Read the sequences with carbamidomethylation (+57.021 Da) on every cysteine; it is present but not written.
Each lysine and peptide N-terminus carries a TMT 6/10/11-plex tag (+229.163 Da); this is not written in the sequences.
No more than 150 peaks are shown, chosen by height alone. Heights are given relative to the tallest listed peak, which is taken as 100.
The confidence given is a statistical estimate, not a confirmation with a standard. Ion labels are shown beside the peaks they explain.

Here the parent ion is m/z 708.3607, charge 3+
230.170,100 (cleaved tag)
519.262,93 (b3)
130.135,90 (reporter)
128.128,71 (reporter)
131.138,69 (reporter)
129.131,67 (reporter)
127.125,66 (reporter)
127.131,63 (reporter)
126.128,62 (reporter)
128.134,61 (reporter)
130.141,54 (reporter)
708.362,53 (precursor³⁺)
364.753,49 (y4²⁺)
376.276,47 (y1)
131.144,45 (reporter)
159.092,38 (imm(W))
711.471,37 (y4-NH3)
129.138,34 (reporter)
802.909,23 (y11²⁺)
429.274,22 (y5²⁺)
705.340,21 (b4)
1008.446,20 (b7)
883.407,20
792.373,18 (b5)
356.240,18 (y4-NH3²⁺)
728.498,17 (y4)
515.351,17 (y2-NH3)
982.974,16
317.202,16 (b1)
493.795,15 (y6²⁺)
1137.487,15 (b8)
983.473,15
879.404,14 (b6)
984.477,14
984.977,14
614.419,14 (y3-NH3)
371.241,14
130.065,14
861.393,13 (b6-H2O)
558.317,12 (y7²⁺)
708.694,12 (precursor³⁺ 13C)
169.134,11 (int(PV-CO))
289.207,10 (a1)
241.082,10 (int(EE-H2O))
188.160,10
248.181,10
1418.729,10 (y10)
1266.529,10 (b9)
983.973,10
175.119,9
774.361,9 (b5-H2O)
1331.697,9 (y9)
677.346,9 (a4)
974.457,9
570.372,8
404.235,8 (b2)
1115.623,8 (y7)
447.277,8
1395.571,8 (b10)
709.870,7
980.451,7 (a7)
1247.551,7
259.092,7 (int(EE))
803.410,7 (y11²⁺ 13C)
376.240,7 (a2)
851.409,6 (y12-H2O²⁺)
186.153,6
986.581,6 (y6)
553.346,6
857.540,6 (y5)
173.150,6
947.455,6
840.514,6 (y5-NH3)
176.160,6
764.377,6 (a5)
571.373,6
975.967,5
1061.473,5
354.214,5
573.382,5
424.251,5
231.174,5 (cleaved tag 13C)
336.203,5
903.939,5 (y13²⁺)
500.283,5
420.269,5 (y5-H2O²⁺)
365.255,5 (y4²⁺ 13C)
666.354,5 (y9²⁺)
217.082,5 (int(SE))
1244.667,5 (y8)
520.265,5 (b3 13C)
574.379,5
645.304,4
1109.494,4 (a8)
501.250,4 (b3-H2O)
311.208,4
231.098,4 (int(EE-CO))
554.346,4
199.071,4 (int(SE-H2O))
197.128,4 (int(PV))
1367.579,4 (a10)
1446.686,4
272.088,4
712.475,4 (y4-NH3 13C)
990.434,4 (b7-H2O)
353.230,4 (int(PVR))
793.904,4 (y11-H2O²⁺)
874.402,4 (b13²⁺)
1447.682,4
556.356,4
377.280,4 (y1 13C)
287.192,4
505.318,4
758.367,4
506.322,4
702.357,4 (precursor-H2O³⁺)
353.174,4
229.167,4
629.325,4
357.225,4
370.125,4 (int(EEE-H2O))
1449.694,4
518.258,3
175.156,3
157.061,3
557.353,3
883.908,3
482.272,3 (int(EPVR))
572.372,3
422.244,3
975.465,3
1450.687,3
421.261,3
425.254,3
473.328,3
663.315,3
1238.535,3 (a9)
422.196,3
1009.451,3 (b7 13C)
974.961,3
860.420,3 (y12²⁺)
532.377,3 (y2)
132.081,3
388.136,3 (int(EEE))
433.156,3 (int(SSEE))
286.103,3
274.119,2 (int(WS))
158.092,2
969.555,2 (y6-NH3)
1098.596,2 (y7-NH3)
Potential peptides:
1. SSDWSSEEEEPVRK - 0.99
PTMs: only the fixed ones
Elemental formula: C85[13C]8H145N21[15N]2O33
Calculated mass: 2122.0584 Da
Mass error: +0.9 ppm
Matched intensity: 81%
Cleavages seen: 12 of 13
Observed mass: 2122.060 Da
Order not shown by the fragments: P11-V12

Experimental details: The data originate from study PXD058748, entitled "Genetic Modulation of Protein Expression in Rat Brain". The sample analysed here came from Rattus norvegicus. Sample conditions: material: whole brain. Digestion of the proteins employed trypsin. Recorded with HCD fragmentation (instrument: Orbitrap Fusion).